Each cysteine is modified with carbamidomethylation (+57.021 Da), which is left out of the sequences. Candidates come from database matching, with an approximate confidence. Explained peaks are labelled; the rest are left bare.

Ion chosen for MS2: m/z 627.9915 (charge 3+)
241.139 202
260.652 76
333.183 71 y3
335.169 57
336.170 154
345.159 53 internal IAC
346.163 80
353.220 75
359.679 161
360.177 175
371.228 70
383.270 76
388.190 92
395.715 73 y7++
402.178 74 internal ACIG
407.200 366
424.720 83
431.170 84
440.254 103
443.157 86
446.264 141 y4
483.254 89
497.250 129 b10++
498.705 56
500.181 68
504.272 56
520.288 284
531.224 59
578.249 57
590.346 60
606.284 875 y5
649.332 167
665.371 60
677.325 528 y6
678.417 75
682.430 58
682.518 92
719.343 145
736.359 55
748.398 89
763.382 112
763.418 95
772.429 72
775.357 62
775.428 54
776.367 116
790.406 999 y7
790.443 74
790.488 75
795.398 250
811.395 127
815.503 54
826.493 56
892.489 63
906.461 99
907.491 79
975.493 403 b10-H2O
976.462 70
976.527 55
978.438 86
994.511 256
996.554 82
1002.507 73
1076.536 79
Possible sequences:
  VAHALESDLGVIACIGEK	90%
Molecular formula: C81H136N22O27S | Monoisotopic mass: 1880.9666 Da | Error: -7.4 ppm | Backbone bonds with an ion: 6 of 17 | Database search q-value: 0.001 | Observed mass: 1880.953 Da

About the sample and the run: The proteins had been digested by trypsin. Run on timsTOF Pro.